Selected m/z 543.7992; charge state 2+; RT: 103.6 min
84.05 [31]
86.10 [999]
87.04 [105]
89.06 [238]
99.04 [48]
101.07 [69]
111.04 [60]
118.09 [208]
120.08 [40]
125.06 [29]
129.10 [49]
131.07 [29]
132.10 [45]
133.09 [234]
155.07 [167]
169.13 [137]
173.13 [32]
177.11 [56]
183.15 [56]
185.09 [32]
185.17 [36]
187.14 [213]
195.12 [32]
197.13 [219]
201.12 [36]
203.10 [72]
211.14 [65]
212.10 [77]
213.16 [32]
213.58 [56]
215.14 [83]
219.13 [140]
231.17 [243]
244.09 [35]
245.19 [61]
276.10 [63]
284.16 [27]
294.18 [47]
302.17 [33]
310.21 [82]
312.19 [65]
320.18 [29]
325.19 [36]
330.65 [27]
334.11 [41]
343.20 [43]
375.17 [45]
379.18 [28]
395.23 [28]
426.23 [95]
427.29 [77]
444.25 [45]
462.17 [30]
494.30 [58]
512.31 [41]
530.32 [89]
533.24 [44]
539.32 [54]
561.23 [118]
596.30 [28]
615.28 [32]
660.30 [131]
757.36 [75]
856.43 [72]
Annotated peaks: 86.10 is imm. L/I, 231.17 is y2, 118.09 is y1, 660.30 is b6, 561.23 is b5, 310.21 is int(PVL), 427.29 is y4, 757.36 is b7, 856.43 is b8, 101.07 is imm. Q, 375.17 is int(M(ox)QV), 533.24 is a5, 334.11 is b3, 213.16 is y2-H2O, 84.05 is imm. E-H2O, 462.17 is b4, 596.30 is b6-CH4SO
Proposed peptide: GEM(ox)QVVPVLV
Chance of being right: 0.99
Close rivals: none in contention
Error: +4.4 ppm; Intensity explained: 41%; Backbone bonds with an ion: 7 of 9; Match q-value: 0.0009; Organism: Homo sapiens; Stretches of unproven order: G1-M3

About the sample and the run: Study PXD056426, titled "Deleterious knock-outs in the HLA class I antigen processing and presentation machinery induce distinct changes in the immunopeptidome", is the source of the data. Organism(s): Homo sapiens. Recorded for this sample: strain: HAP1; material: cultured cells; extract: HLA class I immunopeptides (W6/32 immunoprecipitation). Enzyme field: none; sample not digested. Spectra were recorded on Q Exactive HF using HCD fragmentation.